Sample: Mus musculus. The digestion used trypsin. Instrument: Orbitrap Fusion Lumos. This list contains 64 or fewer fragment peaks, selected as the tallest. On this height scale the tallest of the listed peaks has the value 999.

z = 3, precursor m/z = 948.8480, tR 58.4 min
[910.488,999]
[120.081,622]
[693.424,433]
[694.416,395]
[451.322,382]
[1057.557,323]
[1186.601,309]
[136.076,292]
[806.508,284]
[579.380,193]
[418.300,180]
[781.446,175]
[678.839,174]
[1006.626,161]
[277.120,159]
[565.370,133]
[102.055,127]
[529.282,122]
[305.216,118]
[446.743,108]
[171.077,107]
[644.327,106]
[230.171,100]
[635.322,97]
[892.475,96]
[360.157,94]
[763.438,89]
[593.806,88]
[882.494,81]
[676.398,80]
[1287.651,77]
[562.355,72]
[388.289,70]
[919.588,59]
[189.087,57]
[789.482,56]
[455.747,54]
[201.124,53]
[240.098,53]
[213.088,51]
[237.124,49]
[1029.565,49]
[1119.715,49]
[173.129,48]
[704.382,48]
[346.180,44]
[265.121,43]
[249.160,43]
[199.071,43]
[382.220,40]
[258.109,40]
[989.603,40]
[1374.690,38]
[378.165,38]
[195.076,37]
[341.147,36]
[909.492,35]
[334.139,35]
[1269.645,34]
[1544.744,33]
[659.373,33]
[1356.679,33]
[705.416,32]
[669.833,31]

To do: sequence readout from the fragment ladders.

The precursor is at m/z 948.8480, its charge is 3+, and its neutral mass is 2843.522 Da.

Here is the y series, read from the C-terminus and starting from water plus a proton (19.018):
y1 451.322: +432.304 = K(+304.21)
y2 579.380: +128.058 = Q
y3 693.424: +114.044 = N
y4 806.508: +113.084 = L/I
y5 919.588: +113.080 = L/I
y6 1006.626: +87.038 = S
y7 1119.715: +113.089 = L/I
Remainder from the last y ion to MH+: 1724.81 = an unresolved gap

b series, reading in from the N-terminus, initial value a proton (1.007):
b1 418.300: +417.293 = L/I with the terminal +304.21
b2 565.370: +147.070 = F
b3 694.416: +129.046 = E
b4 781.446: +87.030 = S
b5 910.488: +129.042 = E
b6 1057.557: +147.069 = F
b7 1186.601: +129.044 = E
b8 1287.651: +101.050 = T
b9 1374.690: +87.039 = S

Joining the ladders at b 1374.690 and y 1119.715: 351.13 = an unresolved gap

From these steps alone: (tmtpro)-LFESEFETS[gap 351.13]LSLLNQK(tmtpro). Read L as L or I.

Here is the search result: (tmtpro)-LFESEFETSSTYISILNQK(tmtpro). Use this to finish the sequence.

Gap 351.13 -> STY (351.143)
The peptide's calculated mass is 2843.509 Da.

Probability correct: 0.99
Fragment assignments: 102.055 imm. E, 120.081 imm. F, 136.076 imm. Y, 171.077 int(TS-H2O), 173.129 int(IS-CO), 189.087 int(TS), 201.124 int(IS), 237.124 int(TY-CO), 265.121 int(TY), 277.120 int(FE), 305.216 cleaved tag, 360.157 int(FET-H2O), 378.165 int(FET), 418.300 b1, 451.322 y1, 562.355 y2-NH3, 565.370 b2, 579.380 y2, 676.398 b3-H2O, 693.424 y3, 694.416 b3, 763.438 b4-H2O, 781.446 b4, 789.482 y4-NH3, 806.508 y4, 882.494 a5, 892.475 b5-H2O, 910.488 b5, 919.588 y5, 989.603 y6-NH3, 1006.626 y6, 1029.565 a6, 1057.557 b6, 1119.715 y7, 1186.601 b7, 1269.645 b8-H2O, 1287.651 b8, 1356.679 b9-H2O, 1374.690 b9, 1544.744 b11-H2O